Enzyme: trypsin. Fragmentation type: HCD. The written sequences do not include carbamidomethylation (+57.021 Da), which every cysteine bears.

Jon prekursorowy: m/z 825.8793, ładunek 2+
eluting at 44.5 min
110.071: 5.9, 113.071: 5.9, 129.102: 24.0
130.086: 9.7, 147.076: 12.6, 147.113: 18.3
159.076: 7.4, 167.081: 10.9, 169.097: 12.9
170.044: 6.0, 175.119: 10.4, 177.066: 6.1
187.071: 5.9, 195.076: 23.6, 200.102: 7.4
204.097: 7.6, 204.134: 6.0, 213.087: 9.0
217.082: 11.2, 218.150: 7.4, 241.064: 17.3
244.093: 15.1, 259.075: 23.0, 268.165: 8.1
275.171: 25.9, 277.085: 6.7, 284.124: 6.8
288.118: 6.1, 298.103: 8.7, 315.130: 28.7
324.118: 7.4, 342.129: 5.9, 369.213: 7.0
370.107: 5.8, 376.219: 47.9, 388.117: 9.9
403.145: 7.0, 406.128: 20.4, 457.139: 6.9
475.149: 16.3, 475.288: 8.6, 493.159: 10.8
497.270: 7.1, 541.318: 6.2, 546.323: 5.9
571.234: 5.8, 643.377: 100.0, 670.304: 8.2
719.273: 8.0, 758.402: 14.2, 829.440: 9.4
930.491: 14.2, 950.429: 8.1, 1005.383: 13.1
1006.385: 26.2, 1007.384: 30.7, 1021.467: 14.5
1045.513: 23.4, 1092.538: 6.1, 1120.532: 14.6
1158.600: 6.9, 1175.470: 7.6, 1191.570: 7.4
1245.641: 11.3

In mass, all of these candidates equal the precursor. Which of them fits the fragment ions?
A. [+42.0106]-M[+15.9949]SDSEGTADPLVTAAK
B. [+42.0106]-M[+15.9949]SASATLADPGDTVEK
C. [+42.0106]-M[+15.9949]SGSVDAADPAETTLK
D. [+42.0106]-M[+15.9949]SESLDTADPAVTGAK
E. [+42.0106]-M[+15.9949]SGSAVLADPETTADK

D.

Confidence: very high, 99%
Peak labels: 147.11: y1, 218.15: y2, 275.17: y3, 376.22: y4, 475.29: y5, 546.32: y6, 643.38: y7, 758.40: y8, 829.44: y9, 930.49: y10, 1045.51: y11, 1158.60: y12, 1245.64: y13, 277.09: b2, 406.13: b3, 493.16: b4, 129.10: y1-H2O, 130.09: y1-NH3, 213.09: b2-CH4SO, 259.08: b2-H2O, 342.13: b3-CH4SO, 388.12: b3-H2O, 475.15: b4-H2O, 159.08: internal-TG, 169.10: internal-PA, 187.07: internal-AD, 217.08: internal-SE, 268.17: internal-PAV, 284.12: internal-ADP, 288.12: internal-DTA, 369.21: internal-PAVT, 403.15: internal-DTAD, 497.27: internal-PAVTGA